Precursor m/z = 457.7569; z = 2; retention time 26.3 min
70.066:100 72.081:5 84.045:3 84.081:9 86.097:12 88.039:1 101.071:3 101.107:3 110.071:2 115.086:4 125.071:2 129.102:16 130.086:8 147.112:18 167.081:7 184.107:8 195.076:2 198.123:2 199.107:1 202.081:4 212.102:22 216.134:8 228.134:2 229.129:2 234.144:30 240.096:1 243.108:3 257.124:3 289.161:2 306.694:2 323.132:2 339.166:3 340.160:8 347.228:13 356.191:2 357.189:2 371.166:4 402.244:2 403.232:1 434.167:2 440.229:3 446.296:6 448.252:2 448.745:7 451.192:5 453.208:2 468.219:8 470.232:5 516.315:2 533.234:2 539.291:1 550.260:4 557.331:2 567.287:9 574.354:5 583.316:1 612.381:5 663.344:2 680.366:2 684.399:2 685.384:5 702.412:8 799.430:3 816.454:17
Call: SNTPLLGGR [65%]
Observed mass: 913.499 Da
Identified fragments: {"Imm-P": 70.066, "Imm-L/I": 86.097, "b2": 202.081, "int(LGG)": 228.134, "y3": 289.161, "y6^2": 306.694, "y4": 402.244, "prec-H2O^2": 448.745, "y6": 612.381}

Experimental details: Sample source (organism): Saccharomyces cerevisiae. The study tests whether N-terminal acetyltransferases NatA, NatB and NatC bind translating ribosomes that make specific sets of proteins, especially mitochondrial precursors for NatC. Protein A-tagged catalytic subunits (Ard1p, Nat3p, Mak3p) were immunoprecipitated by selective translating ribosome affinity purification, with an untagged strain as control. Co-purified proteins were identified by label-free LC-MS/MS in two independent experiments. The sample: strain: BY4741; material: cells; genotype: ARD1-protein A tagged; treatment: bait Ard1p (NatA); extract: IgG affinity purification of translating ribosomes (sel-TRAP). Protease for the digest: trypsin. Fragment spectra were generated by HCD and measured on Q Exactive.